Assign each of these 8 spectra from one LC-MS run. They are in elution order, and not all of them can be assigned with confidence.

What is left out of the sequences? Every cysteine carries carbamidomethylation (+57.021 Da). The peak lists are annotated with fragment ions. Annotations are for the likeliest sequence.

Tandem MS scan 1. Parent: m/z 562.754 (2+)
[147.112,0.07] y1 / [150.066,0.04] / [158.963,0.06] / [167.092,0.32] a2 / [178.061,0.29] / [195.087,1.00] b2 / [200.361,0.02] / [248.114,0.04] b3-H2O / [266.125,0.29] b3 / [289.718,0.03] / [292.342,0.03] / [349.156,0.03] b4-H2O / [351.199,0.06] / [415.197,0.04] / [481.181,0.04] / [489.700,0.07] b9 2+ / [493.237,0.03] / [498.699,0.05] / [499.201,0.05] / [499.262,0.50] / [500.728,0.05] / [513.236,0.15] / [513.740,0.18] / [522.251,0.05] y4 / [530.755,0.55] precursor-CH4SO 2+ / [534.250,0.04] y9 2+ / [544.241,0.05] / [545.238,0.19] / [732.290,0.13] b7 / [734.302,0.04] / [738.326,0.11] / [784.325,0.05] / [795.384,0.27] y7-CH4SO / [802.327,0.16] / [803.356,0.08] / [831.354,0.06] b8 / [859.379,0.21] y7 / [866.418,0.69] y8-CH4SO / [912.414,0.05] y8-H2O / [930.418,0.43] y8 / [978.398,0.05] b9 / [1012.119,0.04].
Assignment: GHATVDEVM(ox)K + a sodium ion in place of a proton (+21.982 Da) (site open)
Confidence in the match: strong

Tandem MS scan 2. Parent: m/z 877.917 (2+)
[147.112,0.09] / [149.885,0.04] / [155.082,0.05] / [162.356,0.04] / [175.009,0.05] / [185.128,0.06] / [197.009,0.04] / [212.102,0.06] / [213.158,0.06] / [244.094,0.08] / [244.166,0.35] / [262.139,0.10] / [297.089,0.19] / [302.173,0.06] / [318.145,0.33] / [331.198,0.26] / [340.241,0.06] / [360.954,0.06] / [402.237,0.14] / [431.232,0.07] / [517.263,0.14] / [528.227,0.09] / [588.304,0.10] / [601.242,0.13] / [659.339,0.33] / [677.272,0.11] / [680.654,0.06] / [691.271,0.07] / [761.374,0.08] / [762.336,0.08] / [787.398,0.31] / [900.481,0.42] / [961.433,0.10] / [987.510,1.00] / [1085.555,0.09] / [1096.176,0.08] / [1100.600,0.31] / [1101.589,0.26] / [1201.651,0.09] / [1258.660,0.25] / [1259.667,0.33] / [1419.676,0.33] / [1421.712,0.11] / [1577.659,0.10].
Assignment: no confident match

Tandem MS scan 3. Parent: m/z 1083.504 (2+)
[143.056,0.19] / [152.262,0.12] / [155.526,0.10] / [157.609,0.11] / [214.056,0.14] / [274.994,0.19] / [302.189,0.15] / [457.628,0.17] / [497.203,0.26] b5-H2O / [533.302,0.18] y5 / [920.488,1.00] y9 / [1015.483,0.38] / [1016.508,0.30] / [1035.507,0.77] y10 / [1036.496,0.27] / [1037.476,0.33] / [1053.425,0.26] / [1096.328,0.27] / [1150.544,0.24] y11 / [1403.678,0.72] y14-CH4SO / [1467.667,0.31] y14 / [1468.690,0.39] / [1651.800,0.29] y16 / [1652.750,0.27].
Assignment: EGAQEALGM(ox)LDN(deam)AQTSISGTR
Confidence in the match: strong
Monoisotopic mass: 2164.9906 Da | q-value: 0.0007 | Order taken from the database: E1-E5, A6-L7, G8-L10, A13-S16, I17-R21

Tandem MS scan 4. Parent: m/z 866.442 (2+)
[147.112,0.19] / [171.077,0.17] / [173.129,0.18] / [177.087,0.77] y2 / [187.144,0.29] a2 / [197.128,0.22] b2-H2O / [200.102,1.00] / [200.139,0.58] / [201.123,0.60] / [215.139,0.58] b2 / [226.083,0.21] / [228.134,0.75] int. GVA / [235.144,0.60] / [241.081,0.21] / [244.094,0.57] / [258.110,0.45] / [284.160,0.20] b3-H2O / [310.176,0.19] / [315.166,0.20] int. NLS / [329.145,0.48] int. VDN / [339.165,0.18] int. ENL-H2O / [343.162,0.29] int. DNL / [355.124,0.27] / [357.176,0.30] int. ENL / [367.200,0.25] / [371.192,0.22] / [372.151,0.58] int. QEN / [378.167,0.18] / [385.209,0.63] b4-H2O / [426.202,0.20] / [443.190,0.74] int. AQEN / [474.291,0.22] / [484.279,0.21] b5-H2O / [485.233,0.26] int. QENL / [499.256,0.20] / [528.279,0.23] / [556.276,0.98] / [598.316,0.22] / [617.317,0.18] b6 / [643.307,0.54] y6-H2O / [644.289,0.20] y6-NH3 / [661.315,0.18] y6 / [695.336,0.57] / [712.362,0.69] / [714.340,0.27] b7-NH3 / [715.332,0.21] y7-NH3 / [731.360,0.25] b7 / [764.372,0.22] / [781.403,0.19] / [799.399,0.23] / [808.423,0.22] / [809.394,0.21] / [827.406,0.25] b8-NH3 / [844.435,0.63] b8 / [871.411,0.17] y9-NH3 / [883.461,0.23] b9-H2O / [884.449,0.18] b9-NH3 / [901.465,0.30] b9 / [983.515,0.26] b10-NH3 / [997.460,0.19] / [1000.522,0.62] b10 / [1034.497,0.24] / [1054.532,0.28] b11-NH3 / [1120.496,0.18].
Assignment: LTSTVDNLGVAQENLSA
Confidence in the match: very strong
Monoisotopic mass: 1730.8687 Da | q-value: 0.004 | Peptide ends: one end was not made by the enzyme | Order taken from the database: L1-T2, S3-D6, Q12-L15, S16-A17

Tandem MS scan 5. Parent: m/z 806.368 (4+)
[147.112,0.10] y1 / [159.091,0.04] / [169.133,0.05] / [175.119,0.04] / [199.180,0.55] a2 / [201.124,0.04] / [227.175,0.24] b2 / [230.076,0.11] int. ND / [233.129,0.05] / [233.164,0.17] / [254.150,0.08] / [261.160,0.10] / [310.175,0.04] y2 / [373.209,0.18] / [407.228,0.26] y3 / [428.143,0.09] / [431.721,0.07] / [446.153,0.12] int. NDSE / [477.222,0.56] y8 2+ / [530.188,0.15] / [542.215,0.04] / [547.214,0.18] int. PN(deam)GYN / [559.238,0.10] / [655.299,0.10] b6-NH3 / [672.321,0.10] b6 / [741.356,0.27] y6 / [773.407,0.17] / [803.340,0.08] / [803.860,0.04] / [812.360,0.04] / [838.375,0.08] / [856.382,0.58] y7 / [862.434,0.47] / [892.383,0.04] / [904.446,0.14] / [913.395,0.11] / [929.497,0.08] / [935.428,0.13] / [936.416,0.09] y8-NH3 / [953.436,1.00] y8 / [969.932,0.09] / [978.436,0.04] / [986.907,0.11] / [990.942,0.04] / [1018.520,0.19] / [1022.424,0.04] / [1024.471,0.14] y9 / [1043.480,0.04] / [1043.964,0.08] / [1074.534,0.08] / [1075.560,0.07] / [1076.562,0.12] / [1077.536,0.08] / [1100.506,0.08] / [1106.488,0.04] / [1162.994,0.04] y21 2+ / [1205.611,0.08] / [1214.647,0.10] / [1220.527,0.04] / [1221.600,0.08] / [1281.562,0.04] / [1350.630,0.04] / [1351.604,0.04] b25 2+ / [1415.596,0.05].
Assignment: ILNDSEIIDFADHHAGTM(ox)AMAPN(deam)GYNPYK
Confidence in the match: weak
Next best: ILNDSEIIDFADHHAGTMAM(ox)APN(deam)GYNPYK, weak
These differ only in where the modification sits.

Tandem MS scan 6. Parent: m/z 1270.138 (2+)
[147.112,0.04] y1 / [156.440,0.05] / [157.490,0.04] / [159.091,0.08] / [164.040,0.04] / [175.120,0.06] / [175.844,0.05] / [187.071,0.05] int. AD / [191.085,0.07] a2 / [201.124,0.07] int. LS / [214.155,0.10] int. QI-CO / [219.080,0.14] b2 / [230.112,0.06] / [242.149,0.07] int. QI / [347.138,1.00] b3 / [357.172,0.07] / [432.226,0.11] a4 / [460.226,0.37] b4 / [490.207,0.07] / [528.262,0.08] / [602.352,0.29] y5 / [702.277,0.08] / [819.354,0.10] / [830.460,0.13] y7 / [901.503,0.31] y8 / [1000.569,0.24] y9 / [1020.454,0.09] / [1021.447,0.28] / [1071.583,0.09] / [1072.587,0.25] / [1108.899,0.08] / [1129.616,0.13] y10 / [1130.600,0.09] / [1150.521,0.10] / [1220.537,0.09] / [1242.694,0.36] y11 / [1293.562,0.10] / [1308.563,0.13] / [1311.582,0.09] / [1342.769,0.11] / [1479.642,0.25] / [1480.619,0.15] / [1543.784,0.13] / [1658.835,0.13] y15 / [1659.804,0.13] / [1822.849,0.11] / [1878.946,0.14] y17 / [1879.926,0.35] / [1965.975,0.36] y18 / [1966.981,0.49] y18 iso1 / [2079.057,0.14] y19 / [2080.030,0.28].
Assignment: SMQILSGYDSDVLEVADINEIVK selected as M+1
Confidence in the match: very strong
Monoisotopic mass: 2537.2571 Da | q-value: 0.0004 | Order taken from the database: S1-M2, G7-Y8, D9-V12, D17-I18, N19-V22

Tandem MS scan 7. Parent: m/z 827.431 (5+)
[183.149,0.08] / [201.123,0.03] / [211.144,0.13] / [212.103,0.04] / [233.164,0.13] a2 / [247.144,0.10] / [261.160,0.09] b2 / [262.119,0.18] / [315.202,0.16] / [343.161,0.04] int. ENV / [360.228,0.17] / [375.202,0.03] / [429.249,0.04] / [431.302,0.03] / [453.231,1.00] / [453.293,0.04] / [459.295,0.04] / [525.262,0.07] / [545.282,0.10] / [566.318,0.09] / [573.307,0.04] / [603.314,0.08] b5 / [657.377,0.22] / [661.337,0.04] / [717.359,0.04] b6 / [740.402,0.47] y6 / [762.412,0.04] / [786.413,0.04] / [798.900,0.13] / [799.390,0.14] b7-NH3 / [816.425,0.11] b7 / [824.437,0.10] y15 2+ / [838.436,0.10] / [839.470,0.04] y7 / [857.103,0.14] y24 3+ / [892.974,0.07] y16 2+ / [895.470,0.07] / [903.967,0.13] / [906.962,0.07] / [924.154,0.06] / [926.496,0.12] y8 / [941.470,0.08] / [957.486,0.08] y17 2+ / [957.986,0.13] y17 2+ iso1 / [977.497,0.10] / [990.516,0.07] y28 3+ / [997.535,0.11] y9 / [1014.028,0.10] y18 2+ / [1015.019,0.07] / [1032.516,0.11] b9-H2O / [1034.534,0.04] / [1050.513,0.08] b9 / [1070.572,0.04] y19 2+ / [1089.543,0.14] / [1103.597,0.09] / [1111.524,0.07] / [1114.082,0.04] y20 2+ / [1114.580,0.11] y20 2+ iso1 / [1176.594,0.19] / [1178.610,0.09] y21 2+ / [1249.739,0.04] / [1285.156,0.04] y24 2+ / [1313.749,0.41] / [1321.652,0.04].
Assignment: FLENVNVFSLAESLGGVESLIEHPAIMTHASVPPENRK selected as M+1
Confidence in the match: strong
Monoisotopic mass: 4131.1099 Da | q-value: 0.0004 | Order taken from the database: F1-L2, E3-V5, F8-S9, A11-L14, G15-V17, P24-H29, P33-K38

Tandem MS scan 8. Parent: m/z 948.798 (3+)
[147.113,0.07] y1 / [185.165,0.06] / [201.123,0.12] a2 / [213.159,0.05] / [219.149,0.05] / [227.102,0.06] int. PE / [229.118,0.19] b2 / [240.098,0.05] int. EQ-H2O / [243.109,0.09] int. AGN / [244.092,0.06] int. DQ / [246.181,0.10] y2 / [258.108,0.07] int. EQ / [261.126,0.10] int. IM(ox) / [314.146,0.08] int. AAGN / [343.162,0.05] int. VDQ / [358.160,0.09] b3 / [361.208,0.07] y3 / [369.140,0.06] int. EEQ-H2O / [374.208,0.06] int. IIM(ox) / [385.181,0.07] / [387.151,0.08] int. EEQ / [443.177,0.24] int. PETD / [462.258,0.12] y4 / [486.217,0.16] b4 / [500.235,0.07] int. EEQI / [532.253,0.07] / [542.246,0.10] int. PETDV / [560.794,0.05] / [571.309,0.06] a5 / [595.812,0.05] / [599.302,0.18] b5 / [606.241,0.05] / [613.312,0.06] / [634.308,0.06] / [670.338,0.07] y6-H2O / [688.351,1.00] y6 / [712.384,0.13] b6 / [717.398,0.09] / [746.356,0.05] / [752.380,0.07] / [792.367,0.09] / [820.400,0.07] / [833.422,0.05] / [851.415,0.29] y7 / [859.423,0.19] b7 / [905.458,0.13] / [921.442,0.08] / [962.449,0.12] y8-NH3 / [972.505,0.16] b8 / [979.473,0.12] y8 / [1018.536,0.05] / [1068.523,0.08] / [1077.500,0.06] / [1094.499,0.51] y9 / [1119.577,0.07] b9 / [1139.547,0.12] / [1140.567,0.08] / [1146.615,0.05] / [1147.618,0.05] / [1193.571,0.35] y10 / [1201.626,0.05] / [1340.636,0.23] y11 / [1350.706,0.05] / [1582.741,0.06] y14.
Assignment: VEEQIIM(ox)IFAAGNAFVDQYPETDVK selected as M+1
Confidence in the match: very strong
Monoisotopic mass: 2842.3735 Da | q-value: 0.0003 | Order taken from the database: V1-E2, G12-A14, P20-E21

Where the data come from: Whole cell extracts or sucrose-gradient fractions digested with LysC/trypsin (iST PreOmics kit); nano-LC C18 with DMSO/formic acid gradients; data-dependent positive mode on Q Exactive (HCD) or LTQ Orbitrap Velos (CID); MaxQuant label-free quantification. Cleaved with trypsin. Precursors were fragmented using HCD.